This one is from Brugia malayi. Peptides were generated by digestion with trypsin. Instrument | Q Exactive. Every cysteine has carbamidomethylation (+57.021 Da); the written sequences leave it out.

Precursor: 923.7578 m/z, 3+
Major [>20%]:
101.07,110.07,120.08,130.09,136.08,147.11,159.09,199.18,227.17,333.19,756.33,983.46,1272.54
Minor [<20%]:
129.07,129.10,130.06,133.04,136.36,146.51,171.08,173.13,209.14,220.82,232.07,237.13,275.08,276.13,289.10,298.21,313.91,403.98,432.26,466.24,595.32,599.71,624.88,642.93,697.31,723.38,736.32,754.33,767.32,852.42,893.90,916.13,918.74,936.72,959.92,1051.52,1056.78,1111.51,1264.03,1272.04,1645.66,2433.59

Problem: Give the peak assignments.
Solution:
  101.07 immonium Q
  110.07 immonium H
  120.08 immonium F
  129.07 int. GA
  129.10 y1-H2O
  130.09 y1-NH3
  133.04 immonium C(cam)
  136.08 immonium Y
  147.11 y1
  159.09 immonium W
  199.18 a2
  209.14 int. HV-CO
  227.17 b2
  232.07 int. AC
  237.13 int. HV
  275.08 int. NC
  276.13 int. FQ
  289.10 int. CQ
  298.21 b3
  333.19 y2
  432.26 y3
  466.24 int. QTHV
  595.32 y4
  723.38 y5
  756.33 b14^2
  767.32 y11^2
  852.42 y6
  893.90 b16^2
  983.46 y7
  1051.52 b10
  1111.51 y8
  1272.04 y21^2
  1272.54 y21^2 13C

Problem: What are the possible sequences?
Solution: LLACQTHVGAANCDFQMEQYVWK, very high, 99%

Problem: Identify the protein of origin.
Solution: Small ribosomal subunit protein uS2 (Bm1_41245, A8Q2H5), residues 18 to 40; the same sequence is also encoded elsewhere (other genes: 1).

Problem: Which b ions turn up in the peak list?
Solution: b2, b3, b10, b14 and b16.

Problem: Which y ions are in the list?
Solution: y1, y2, y3, y4, y5, y6, y7, y8, y11 and y21.

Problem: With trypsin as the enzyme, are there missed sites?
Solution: No missed cleavages.